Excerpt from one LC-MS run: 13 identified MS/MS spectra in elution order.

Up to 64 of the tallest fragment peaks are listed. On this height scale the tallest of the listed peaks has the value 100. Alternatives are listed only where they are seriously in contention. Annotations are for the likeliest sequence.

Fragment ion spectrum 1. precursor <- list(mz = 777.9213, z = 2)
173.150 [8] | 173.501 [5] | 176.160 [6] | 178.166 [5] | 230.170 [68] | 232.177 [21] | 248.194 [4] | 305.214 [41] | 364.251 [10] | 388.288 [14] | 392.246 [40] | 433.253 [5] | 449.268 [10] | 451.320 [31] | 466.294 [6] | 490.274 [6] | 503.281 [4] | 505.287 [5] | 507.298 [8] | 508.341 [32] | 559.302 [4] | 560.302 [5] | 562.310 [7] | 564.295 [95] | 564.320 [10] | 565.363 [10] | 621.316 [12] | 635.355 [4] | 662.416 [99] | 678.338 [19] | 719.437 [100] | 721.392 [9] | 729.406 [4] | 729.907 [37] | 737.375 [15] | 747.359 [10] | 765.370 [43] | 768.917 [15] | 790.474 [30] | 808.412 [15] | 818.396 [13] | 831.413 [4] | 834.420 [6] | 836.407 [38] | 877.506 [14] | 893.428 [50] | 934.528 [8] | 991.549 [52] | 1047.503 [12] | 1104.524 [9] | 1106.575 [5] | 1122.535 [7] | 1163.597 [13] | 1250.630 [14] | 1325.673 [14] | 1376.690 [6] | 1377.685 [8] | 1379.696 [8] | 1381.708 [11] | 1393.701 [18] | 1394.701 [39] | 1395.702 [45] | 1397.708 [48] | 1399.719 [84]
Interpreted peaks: {"y1 +K[+304.2071]": 451.320, "y2 +G": 508.341, "y3 +G": 565.363, "y4 +P": 662.416, "y5 +G": 719.437, "y6 +A": 790.474, "y7 +S": 877.506, "y8 +G": 934.528, "y9 +G": 991.549, "y10 +D": 1106.575, "y11 +G": 1163.597, "b1 +[+304.2071]-S": 392.246, "b2 +G": 449.268, "b3 +D": 564.295, "b4 +G": 621.316, "b5 +G": 678.338, "b6 +S": 765.370, "b7 +A": 836.407, "b8 +G": 893.428, "b10 +PG": 1047.503, "b11 +G": 1104.524, "b6-H2O": 747.359, "b7-H2O": 818.396, "a1": 364.251, "a6": 737.375, "a7": 808.412, "precursor-H2O²⁺": 768.917, "intact tag": 305.214}
Candidate: [+304.2071]-SGDGGSAGPGGK[+304.2071] (confident)
Molecular formula: C52[13C]14H109N15[15N]4O23; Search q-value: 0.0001

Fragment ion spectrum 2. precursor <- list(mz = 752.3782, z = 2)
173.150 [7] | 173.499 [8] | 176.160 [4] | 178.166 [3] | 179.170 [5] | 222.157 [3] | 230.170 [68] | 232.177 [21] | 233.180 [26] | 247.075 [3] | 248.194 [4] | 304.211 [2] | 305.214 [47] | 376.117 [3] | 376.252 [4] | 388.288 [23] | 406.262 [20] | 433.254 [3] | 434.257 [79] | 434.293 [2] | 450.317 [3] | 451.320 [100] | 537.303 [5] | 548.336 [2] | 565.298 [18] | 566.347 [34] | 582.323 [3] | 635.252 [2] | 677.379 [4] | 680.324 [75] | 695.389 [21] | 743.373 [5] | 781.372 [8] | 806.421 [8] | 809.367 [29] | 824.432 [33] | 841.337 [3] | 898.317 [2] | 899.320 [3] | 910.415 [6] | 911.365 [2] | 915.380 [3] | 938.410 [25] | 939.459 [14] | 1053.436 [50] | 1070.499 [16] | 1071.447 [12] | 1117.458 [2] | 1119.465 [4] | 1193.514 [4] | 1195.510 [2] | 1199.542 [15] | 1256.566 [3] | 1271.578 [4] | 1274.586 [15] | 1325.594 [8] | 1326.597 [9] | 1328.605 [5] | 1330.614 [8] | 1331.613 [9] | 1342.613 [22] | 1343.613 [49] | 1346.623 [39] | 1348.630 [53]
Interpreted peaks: {"y1 +K[+304.2071]": 451.320, "y2 +D": 566.347, "y3 +E": 695.389, "y4 +E": 824.432, "y5 +D": 939.459, "y6 +M": 1070.499, "b1 +[+304.2071]-E": 434.257, "b2 +M": 565.298, "b3 +D": 680.324, "b4 +E": 809.367, "b5 +E": 938.410, "b6 +D": 1053.436, "y1-NH3": 434.293, "y2-H2O": 548.336, "y3-H2O": 677.379, "y4-H2O": 806.421, "a1": 406.262, "a2": 537.303, "a4": 781.372, "a5": 910.415, "precursor-H2O²⁺": 743.373, "int MD": 247.075, "int MDE": 376.117, "intact tag": 305.214}
Candidate: [+304.2071]-EMDEEDK[+304.2071] (confident)
Molecular formula: C50[13C]14H104N10[15N]4O24S; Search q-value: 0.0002

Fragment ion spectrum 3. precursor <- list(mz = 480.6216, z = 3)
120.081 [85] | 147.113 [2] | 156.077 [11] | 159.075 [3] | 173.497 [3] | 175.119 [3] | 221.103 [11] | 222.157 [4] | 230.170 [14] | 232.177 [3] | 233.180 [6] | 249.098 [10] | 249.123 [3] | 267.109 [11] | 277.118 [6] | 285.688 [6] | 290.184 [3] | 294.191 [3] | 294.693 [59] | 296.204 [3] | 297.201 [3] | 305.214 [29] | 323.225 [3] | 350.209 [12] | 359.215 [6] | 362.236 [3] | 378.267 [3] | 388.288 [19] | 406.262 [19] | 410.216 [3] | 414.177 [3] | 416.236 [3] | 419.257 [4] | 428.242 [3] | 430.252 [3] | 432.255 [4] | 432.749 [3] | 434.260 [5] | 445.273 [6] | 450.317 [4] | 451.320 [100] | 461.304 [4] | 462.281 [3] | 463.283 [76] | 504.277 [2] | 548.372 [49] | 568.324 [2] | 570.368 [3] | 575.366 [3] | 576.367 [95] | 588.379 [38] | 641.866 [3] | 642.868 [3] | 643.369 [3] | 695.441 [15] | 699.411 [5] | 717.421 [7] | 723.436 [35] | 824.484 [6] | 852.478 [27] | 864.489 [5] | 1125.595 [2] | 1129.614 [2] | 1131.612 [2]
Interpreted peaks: {"y1 +K[+304.2071]": 451.320, "y2 +H": 588.379, "y2²⁺": 294.693, "y3 +E": 717.421, "y3²⁺": 359.215, "y4 +F": 864.489, "y4²⁺": 432.749, "b1 +[+304.2071]-T": 406.262, "b2 +G": 463.283, "b3 +L": 576.367, "b4 +F": 723.436, "b5 +E": 852.478, "y2-H2O": 570.368, "y3-H2O": 699.411, "y3-H2O²⁺": 350.209, "b2-H2O": 445.273, "a1": 378.267, "a3": 548.372, "a4": 695.441, "a5": 824.484, "int EH-H2O": 249.098, "int FE-CO": 249.123, "int EH": 267.109, "int FE": 277.118, "int FEH": 414.177, "immonium F": 120.081, "intact tag": 305.214}
Candidate: [+304.2071]-TGLFEHK[+304.2071] (confident)
Molecular formula: C54[13C]14H108N12[15N]4O17; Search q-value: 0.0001

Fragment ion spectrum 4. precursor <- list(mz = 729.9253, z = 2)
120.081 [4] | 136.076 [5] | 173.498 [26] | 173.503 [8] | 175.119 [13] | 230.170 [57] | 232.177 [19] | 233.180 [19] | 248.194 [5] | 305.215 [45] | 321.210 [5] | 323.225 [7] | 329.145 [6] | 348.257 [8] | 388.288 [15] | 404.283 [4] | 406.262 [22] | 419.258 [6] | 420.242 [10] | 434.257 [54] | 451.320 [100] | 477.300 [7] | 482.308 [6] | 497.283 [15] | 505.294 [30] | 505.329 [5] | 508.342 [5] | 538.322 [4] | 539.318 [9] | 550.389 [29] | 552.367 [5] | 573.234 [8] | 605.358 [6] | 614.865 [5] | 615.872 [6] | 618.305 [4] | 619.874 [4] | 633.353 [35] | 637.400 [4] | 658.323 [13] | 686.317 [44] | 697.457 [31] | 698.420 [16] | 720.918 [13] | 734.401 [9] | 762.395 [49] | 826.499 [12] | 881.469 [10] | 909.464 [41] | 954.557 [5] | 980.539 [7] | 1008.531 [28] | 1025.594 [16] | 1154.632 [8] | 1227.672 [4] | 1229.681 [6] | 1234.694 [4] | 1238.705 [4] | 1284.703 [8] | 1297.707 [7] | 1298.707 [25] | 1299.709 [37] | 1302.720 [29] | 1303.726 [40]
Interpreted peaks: {"y1 +K[+304.2071]": 451.320, "y2 +V": 550.389, "y3 +F": 697.457, "y4 +E": 826.499, "y5 +Q": 954.557, "y6 +A": 1025.594, "b1 +[+304.2071]-E": 434.257, "b2 +A": 505.294, "b3 +Q": 633.353, "b4 +E": 762.395, "b5 +F": 909.464, "b6 +V": 1008.531, "a1": 406.262, "a2": 477.300, "a3": 605.358, "a4": 734.401, "a5": 881.469, "a6": 980.539, "precursor-H2O²⁺": 720.918, "int AQE": 329.145, "immonium F": 120.081, "intact tag": 305.215}
Candidate: [+304.2071]-EAQEFVK[+304.2071] (confident)
Molecular formula: C54[13C]14H109N11[15N]4O19; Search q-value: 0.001

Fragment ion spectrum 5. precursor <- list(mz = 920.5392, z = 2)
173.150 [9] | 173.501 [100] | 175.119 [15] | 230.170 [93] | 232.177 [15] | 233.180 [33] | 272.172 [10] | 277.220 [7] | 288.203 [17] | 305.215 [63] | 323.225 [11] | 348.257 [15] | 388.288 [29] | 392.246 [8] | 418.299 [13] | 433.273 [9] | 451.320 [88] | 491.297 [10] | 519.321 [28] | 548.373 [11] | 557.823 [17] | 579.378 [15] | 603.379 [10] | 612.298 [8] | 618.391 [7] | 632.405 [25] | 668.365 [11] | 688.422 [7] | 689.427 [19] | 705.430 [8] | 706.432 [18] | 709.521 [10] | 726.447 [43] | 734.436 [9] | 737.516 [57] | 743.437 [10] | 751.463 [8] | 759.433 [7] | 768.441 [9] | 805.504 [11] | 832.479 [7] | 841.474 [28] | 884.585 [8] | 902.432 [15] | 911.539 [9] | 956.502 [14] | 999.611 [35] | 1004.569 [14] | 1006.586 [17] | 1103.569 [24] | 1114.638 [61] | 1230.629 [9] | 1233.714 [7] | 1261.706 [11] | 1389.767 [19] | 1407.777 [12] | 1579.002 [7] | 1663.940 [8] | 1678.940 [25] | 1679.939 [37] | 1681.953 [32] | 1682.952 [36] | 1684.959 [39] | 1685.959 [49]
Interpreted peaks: {"y1 +K[+304.2071]": 451.320, "y2 +Q": 579.378, "y3 +F": 726.447, "y4 +D": 841.474, "y5 +D": 956.502, "y6 +F": 1103.569, "b1 +[+304.2071]-K[+304.2071]": 737.516, "b2 +F": 884.585, "b3 +D": 999.611, "b4 +D": 1114.638, "b4²⁺": 557.823, "b5 +F": 1261.706, "b6 +Q": 1389.767, "a1": 709.521, "a5": 1233.714, "precursor-H2O²⁺": 911.539, "intact tag": 305.215}
Candidate: [+304.2071]-K[+304.2071]FDDFQK[+304.2071] (confident)
Molecular formula: C67[13C]21H137N13[15N]6O22; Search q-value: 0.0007

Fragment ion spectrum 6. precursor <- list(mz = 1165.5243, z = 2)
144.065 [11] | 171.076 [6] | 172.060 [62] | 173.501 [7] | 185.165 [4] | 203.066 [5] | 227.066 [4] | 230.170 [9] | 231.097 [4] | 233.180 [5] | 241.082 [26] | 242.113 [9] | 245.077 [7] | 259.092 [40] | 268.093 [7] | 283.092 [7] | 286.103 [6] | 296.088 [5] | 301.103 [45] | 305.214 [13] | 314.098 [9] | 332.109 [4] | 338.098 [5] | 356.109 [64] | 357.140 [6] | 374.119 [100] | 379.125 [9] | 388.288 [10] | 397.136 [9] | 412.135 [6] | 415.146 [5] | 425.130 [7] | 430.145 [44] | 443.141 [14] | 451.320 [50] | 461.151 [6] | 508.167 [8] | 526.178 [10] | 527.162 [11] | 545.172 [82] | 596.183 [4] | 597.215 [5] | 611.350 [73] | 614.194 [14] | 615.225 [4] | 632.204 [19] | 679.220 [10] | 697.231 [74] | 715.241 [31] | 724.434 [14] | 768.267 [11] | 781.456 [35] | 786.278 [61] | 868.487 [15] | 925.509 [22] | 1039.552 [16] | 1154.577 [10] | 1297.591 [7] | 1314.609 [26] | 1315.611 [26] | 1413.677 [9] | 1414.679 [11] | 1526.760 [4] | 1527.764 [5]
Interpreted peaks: {"y1 +K[+304.2071]": 451.320, "y2 +C[+57.0215]": 611.350, "y3 +L": 724.434, "y4 +G": 781.456, "y5 +S": 868.487, "y6 +G": 925.509, "y7 +N": 1039.552, "y8 +D": 1154.577, "y9 +C[+57.0215]": 1314.609, "y10 +V": 1413.677, "y11 +L": 1526.760, "b1 +[+42.0106]-E": 172.060, "b2 +E": 301.103, "b3 +E": 430.145, "b4 +D": 545.172, "b5 +S": 632.204, "y9-NH3": 1297.591, "b2-H2O": 283.092, "b3-H2O": 412.135, "b4-H2O": 527.162, "b5-H2O": 614.194, "b6-H2O": 715.241, "b7-H2O": 786.278, "a1": 144.065, "int DS": 203.066, "int ED-H2O": 227.066, "int EE-CO": 231.097, "int EE-H2O": 241.082, "int ED": 245.077, "int EE": 259.092, "int EDS-H2O": 314.098, "int EDS": 332.109, "int EED-H2O": 356.109, "int EED": 374.119, "int EEDS": 461.151, "intact tag": 305.214, "y9 M+1": 1315.611, "y10 M+1": 1414.679, "y11 M+1": 1527.764}
Candidate: [+42.0106]-EEEDSTALVC[+57.0215]DNGSGLC[+57.0215]K[+304.2071] (confident)
Molecular formula: C87[13C]7H153N23[15N]2O39S2; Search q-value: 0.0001

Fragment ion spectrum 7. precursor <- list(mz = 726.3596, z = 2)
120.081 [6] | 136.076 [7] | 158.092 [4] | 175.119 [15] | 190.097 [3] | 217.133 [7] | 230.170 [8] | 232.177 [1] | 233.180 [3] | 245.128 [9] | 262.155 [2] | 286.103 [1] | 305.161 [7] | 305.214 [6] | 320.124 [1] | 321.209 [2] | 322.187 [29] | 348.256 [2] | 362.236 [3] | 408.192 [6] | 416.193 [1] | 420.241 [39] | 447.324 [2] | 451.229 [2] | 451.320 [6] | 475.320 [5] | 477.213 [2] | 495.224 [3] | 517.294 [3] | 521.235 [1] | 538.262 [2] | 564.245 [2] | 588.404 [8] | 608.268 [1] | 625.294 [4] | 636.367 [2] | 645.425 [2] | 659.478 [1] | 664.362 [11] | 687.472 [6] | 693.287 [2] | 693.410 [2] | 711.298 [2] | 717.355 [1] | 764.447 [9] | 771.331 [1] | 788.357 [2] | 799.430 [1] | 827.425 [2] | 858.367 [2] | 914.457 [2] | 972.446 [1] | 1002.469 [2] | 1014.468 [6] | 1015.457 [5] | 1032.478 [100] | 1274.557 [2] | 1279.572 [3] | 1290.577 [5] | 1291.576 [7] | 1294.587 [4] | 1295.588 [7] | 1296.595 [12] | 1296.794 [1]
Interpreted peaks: {"y1 +R": 175.119, "y2 +F": 322.187, "y3 +E": 451.229, "y4 +S": 538.262, "y5 +S": 625.294, "y6 +Y": 788.357, "y8 +PF": 1032.478, "b1 +[+304.2071]-D": 420.241, "b2 +P": 517.294, "b3 +F": 664.362, "b4 +Y": 827.425, "b5 +S": 914.457, "y1-NH3": 158.092, "y2-NH3": 305.161, "y4-NH3": 521.235, "y5-NH3": 608.268, "y6-NH3": 771.331, "y8-H2O": 1014.468, "y8-NH3": 1015.457, "a3": 636.367, "a4": 799.430, "precursor-H2O²⁺": 717.355, "int PF-CO": 217.133, "int PF": 245.128, "int PFY": 408.192, "int PFYS": 495.224, "int PFYSSE": 711.298, "immonium F": 120.081, "immonium Y": 136.076, "intact tag": 305.214}
Candidate: [+304.2071]-DPFYSSEFR (confident)
Molecular formula: C61[13C]7H95N13[15N]2O20; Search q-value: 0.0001

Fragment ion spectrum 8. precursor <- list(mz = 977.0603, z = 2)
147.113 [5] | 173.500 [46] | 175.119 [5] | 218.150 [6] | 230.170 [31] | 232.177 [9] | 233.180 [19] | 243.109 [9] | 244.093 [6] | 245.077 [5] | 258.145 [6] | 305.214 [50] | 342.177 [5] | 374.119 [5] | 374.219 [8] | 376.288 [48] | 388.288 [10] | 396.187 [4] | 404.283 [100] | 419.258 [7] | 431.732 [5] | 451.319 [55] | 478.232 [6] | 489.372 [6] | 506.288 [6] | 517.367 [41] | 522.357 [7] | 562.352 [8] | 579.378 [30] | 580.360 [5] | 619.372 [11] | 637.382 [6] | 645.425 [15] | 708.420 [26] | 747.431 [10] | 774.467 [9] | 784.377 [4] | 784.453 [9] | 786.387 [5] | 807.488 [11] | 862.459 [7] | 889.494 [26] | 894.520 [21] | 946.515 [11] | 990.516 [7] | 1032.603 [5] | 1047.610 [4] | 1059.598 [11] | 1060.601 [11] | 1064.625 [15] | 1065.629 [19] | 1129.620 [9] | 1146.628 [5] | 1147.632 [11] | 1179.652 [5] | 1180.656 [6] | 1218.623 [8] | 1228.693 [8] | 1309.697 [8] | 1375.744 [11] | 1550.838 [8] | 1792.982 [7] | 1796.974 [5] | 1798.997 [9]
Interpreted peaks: {"y1 +K[+304.2071]": 451.319, "y2 +Q": 579.378, "y3 +E": 708.420, "y4 +V": 807.488, "y5 +S": 894.520, "y7 +GL": 1064.625, "y8 +D": 1179.652, "b1 +[+304.2071]-V": 404.283, "b2 +I": 517.367, "b3 +Q": 645.425, "b4 +E": 774.467, "b5 +D": 889.494, "b6 +G": 946.515, "b7 +L": 1059.598, "b8 +S": 1146.628, "y2-NH3": 562.352, "a1": 376.288, "a2": 489.372, "int ED": 245.077, "int GLS": 258.145, "intact tag": 305.214, "b7 M+1": 1060.601, "y7 M+1": 1065.629, "y8 M+1": 1180.656}
Candidate: [+304.2071]-VIQEDGLSVEQK[+304.2071] (confident)
Molecular formula: C73[13C]14H147N17[15N]4O28; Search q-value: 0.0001

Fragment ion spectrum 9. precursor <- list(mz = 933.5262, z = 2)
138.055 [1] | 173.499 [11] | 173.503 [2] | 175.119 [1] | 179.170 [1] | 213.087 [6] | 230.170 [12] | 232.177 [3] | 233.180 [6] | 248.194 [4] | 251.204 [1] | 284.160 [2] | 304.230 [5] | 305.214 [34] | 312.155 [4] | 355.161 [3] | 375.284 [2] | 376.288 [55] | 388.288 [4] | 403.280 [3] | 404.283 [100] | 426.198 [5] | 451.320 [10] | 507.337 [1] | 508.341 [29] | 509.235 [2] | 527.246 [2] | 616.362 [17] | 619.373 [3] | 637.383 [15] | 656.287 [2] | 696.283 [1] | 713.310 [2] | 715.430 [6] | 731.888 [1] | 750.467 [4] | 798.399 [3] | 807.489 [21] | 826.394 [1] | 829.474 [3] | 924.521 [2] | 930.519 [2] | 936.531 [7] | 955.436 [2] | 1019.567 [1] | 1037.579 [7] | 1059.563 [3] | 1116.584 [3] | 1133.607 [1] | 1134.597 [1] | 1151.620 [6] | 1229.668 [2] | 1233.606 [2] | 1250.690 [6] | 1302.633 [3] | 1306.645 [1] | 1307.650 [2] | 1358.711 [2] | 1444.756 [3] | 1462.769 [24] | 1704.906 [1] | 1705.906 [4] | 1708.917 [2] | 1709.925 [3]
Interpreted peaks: {"y1 +K[+304.2071]": 451.320, "y2 +G": 508.341, "y3 +E": 637.383, "y4 +L": 750.467, "y5 +G": 807.489, "y6 +E": 936.531, "y7 +T": 1037.579, "y8 +N": 1151.620, "y9 +V": 1250.690, "y11 +PD": 1462.769, "y11²⁺": 731.888, "b1 +[+304.2071]-V": 404.283, "b3 +PD": 616.362, "b4 +V": 715.430, "b5 +N": 829.474, "b6 +T": 930.519, "b7 +E": 1059.563, "b8 +G": 1116.584, "b9 +L": 1229.668, "b10 +E": 1358.711, "y3-H2O": 619.373, "y7-H2O": 1019.567, "y8-H2O": 1133.607, "y8-NH3": 1134.597, "y11-H2O": 1444.756, "a1": 376.288, "precursor-H2O²⁺": 924.521, "int PD": 213.087, "int PDV": 312.155, "int PDVN": 426.198, "int PDVNT": 527.246, "int PDVNTE": 656.287, "intact tag": 305.214}
Candidate: [+304.2071]-VPDVNTEGLEGK[+304.2071] (confident)
Molecular formula: C69[13C]14H138N16[15N]4O27; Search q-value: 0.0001

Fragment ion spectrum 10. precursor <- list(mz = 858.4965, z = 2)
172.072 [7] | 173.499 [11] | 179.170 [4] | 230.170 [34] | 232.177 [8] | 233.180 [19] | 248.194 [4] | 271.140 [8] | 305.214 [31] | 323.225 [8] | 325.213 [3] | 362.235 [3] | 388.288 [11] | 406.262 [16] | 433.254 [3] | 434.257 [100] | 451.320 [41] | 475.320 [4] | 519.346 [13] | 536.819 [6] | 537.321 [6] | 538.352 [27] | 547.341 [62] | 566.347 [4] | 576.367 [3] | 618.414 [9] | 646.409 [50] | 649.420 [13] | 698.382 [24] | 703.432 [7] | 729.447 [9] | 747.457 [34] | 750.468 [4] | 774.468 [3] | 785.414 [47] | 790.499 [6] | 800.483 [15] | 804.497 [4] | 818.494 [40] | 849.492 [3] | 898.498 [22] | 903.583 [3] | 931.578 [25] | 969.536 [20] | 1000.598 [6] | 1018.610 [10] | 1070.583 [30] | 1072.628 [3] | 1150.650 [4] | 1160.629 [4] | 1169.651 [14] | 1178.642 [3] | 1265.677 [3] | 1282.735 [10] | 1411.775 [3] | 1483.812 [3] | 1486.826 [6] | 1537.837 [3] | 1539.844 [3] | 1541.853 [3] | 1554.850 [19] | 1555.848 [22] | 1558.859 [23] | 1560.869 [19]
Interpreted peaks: {"y1 +K[+304.2071]": 451.320, "y2 +S": 538.352, "y3 +C[+57.0215]": 698.382, "y4 +S": 785.414, "y5 +L": 898.498, "y6 +A": 969.536, "y7 +T": 1070.583, "y8 +V": 1169.651, "y9 +I": 1282.735, "b1 +[+304.2071]-E": 434.257, "b2 +I": 547.341, "b3 +V": 646.409, "b4 +T": 747.457, "b5 +A": 818.494, "b6 +L": 931.578, "b7 +S": 1018.610, "b8 +C[+57.0215]": 1178.642, "b9 +S": 1265.677, "b4-H2O": 729.447, "b5-H2O": 800.483, "b7-H2O": 1000.598, "b8-H2O": 1160.629, "a1": 406.262, "a2": 519.346, "a3": 618.414, "a5": 790.499, "a6": 903.583, "a8": 1150.650, "precursor-H2O²⁺": 849.492, "intact tag": 305.214}
Candidate: [+304.2071]-EIVTALSC[+57.0215]SK[+304.2071] (confident)
Molecular formula: C62[13C]14H132N14[15N]4O23S; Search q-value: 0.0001

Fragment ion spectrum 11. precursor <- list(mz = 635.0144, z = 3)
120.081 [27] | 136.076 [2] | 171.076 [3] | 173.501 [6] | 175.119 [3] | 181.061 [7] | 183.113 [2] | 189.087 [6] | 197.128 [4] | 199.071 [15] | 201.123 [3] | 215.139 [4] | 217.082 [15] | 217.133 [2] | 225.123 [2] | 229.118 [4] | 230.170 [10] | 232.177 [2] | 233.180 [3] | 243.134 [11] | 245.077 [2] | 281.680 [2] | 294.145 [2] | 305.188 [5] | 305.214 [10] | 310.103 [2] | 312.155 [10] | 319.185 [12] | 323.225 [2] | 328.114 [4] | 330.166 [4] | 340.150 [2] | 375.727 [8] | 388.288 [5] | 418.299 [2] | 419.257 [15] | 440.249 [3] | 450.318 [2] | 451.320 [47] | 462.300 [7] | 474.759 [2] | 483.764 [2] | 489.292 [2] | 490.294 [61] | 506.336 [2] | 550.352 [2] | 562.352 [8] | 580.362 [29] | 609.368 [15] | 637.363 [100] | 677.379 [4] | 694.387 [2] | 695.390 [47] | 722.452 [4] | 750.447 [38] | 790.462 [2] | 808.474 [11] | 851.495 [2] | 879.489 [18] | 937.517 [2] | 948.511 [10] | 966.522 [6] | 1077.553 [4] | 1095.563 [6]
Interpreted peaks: {"y1 +K[+304.2071]": 451.320, "y2 +E": 580.362, "y3 +D": 695.390, "y4 +L": 808.474, "y5 +E": 937.517, "b1 +[+304.2071]-N": 419.257, "b2 +A": 490.294, "b3 +F": 637.363, "b4 +L": 750.447, "b5 +E": 879.489, "b6 +S": 966.522, "b7 +E": 1095.563, "y2-H2O": 562.352, "y2-H2O²⁺": 281.680, "y3-H2O": 677.379, "y4-H2O": 790.462, "b6-H2O": 948.511, "b7-H2O": 1077.553, "a2": 462.300, "a3": 609.368, "a4": 722.452, "a5": 851.495, "int ES-CO": 189.087, "int ES-H2O": 199.071, "int LD-CO": 201.123, "int LE-CO": 215.139, "int ES": 217.082, "int LE-H2O": 225.123, "int LD": 229.118, "int LE": 243.134, "int DE": 245.077, "int LES-H2O": 312.155, "int LES": 330.166, "immonium F": 120.081, "intact tag": 305.214}
Candidate: [+304.2071]-NAFLESELDEK[+304.2071] (confident)
Molecular formula: C72[13C]14H137N15[15N]4O28; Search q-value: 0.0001

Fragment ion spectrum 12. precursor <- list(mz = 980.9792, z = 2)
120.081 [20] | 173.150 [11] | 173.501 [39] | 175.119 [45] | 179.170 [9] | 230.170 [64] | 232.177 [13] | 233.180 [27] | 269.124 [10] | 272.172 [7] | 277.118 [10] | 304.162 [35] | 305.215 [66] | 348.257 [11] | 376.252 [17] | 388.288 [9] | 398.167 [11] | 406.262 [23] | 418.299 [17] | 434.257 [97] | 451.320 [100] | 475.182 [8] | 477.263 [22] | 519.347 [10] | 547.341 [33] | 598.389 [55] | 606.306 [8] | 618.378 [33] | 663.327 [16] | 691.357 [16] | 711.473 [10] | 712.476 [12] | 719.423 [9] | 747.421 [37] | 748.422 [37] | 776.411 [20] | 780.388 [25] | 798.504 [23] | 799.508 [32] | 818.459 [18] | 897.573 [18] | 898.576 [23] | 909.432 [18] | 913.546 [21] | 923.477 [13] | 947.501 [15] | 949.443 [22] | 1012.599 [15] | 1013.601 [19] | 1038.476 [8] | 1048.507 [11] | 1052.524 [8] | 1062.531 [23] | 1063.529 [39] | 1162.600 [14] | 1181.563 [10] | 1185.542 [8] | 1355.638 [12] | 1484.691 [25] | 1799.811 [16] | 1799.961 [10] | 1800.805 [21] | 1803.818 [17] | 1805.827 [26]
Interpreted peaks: {"y1 +R": 175.119, "y2 +E": 304.162, "y6": 780.388, "y7 +E": 909.432, "y8 +E": 1038.476, "y9 +F": 1185.542, "y11 +GI": 1355.638, "y12 +E": 1484.691, "b2 +[+304.2071]-GD": 477.263, "b3 +E": 606.306, "b4 +G": 663.327, "b5 +I": 776.411, "b6 +F": 923.477, "b7 +E": 1052.524, "b8 +E": 1181.563, "immonium F": 120.081, "intact tag": 305.215}
Candidate: [+304.2071]-GDEGIFEESFIEER (confident)
Molecular formula: C80[13C]7H130N18[15N]2O31; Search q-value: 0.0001
Apparently also in the isolation window: [+304.2071]-ELAEAEDVSIFK[+304.2071] (2+), giving y1 451.320, b2 547.341, y2 598.389, b3 618.378, y3 711.473, b4 747.421, y4 798.504, b5 818.459, y5 897.573, b6 947.501, y6 1012.599, b7 1062.531

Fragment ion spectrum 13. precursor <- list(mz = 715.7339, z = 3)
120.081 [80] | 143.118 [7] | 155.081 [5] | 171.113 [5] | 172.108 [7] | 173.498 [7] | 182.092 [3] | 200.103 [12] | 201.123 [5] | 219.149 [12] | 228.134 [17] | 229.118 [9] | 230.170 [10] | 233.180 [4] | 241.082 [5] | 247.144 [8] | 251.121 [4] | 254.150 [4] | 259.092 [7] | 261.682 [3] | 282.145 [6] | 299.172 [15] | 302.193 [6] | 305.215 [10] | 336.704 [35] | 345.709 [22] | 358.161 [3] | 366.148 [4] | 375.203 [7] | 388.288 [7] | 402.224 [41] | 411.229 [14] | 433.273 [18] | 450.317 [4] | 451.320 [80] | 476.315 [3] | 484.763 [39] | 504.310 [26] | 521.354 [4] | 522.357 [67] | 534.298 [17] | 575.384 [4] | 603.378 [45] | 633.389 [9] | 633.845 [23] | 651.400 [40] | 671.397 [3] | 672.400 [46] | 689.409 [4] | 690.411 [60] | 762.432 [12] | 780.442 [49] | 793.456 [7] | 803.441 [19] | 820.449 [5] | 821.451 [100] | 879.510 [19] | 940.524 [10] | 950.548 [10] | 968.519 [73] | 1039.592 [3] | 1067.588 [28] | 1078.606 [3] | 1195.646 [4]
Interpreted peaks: {"y1 +K[+304.2071]": 451.320, "y2 +A": 522.357, "y2²⁺": 261.682, "y3 +E": 651.400, "y4 +E": 780.442, "y5 +V": 879.510, "y6 +A": 950.548, "y7 +Q": 1078.606, "b1 +[+304.2071]-Q": 433.273, "b2 +A": 504.310, "b3 +V": 603.378, "b4 +S": 690.411, "b5 +M": 821.451, "b6 +F": 968.519, "b7 +V": 1067.588, "b8 +Q": 1195.646, "y3-H2O": 633.389, "y4-H2O": 762.432, "b4-H2O": 672.400, "b5-H2O": 803.441, "a2": 476.315, "a3": 575.384, "a5": 793.456, "a6": 940.524, "a7": 1039.592, "int AV-CO": 143.118, "int AV": 171.113, "int QA-CO": 172.108, "int QA": 200.103, "int VE-CO": 201.123, "int FV-CO": 219.149, "int VQ": 228.134, "int VE": 229.118, "int EE-H2O": 241.082, "int FV": 247.144, "int EE": 259.092, "int VQA": 299.172, "int VEE": 358.161, "int SMF": 366.148, "int FVQ": 375.203, "immonium F": 120.081, "intact tag": 305.215}
Candidate: [+304.2071]-QAVSMFVQAVEEAK[+304.2071] (confident)
Molecular formula: C83[13C]14H159N19[15N]4O28S; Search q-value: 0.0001

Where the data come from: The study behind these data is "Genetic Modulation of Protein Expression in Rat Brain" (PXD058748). Species: Rattus norvegicus. Brain proteomes of two parental rat strains and 29 HXB/BXH recombinant inbred strains were profiled by TMT-based proteomics to map genetic regulation of protein expression. Runs are fractions of pooled TMT-labelled samples, so individual strains are mixed within each run. The digestion used trypsin. The fragmentation method was HCD, and the measurements were made on Orbitrap Fusion.